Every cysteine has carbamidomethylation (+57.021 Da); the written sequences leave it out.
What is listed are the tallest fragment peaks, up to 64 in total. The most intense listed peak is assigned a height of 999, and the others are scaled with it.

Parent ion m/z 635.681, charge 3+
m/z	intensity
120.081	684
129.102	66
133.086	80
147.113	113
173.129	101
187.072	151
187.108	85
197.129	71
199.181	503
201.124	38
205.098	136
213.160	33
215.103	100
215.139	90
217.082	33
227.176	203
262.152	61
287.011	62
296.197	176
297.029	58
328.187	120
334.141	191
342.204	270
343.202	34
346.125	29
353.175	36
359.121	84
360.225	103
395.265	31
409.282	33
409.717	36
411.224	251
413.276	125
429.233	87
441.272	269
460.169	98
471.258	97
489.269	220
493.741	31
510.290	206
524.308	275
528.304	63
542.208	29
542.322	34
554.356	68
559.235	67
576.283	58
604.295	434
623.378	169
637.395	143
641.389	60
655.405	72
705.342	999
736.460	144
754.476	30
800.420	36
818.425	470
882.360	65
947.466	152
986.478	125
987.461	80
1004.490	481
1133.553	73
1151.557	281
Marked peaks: y1 +K 147.113, y3 +NV 360.225, y4 +E 489.269, y5 +D 604.295, y6 +T 705.342, y6²⁺ 353.175, y7 +L 818.425, y7²⁺ 409.717, y8 +E 947.466, y9 +G 1004.490, y10 +F 1151.557, y10²⁺ 576.283, b2 +LI 227.176, b3 +D 342.204, b4 +V 441.272, b5 +I 554.356, b6 +T 655.405, b7 +V 754.476, y1-H2O 129.102, y3-NH3 343.202, y4-H2O 471.258, y7-H2O 800.420, y9-H2O 986.478, y9-NH3 987.461, y9-H2O²⁺ 493.741, y10-H2O 1133.553, b6-H2O 637.395, b7-H2O 736.460, a2 199.181, a4 413.276, internal TV-CO 173.129, internal GE 187.072, internal DV-CO 187.108, internal IT-H2O 197.129, internal TV 201.124, internal FG 205.098, internal VI 213.160, internal DV 215.103, internal IT 215.139, internal TD 217.082, internal IDV 328.187, internal FGE 334.141, internal TDE 346.125, internal DEN 359.121, internal DVIT 429.233, internal TDEN 460.169, immonium F 120.081
Likeliest peptide: LIDVITVFGELTDENVK (99%)
Calculated monoisotopic mass: 1904.0143 Da
Bond coverage: 14 of 16
Neutral mass: 1904.021 Da
Order not fixed by the main ion series: N15-V16

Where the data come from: Origin (species): Homo sapiens. Peptides were fragmented with HCD.